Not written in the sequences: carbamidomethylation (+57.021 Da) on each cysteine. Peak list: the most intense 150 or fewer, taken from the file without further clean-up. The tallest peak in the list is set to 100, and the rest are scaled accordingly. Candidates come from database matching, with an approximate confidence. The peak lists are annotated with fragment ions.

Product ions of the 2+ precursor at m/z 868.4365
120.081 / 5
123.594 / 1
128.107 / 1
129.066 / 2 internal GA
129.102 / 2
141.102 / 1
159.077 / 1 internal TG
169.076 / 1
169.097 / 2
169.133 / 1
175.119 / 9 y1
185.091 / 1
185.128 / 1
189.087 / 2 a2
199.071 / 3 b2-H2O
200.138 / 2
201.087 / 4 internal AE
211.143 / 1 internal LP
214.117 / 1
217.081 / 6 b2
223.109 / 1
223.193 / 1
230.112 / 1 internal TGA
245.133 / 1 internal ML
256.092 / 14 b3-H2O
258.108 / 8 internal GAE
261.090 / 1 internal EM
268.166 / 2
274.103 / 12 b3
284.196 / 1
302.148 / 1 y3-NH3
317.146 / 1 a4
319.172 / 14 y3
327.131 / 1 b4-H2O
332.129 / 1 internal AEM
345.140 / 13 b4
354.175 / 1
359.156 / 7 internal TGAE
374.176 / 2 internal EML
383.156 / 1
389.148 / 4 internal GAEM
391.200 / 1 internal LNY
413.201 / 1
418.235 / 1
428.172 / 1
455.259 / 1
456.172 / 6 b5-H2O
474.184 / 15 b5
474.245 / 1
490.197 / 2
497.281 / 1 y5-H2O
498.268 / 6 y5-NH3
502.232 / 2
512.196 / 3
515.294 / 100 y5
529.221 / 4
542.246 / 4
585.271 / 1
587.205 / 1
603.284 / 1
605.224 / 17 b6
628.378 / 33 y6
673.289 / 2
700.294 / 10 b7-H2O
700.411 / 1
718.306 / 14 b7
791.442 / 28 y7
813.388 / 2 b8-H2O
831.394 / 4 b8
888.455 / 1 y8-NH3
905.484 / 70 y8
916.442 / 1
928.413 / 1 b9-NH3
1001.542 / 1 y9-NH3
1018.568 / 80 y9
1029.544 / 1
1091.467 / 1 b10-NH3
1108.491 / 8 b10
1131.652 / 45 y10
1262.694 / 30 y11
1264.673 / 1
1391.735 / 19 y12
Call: DTGAEMLLNYLPVGSR
Reliability: near certain, 99%
Alternative assignments: none
PTMs: none | Bond coverage: 12 of 15 | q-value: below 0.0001 | Precursor neutral mass: 1734.858 Da

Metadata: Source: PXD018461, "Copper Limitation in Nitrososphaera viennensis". Material from Nitrososphaera viennensis EN76 was analysed. Experimental condition: strain: EN76; material: cells; treatment: copper limitation (TETA chelator); time: 13 days; extract: TRIzol protein extract. The enzyme used for digestion was trypsin. Mass spectrometer: Q Exactive Plus. Multiply charged fragments may be listed at their singly charged m/z, since the data were charge-deconvoluted.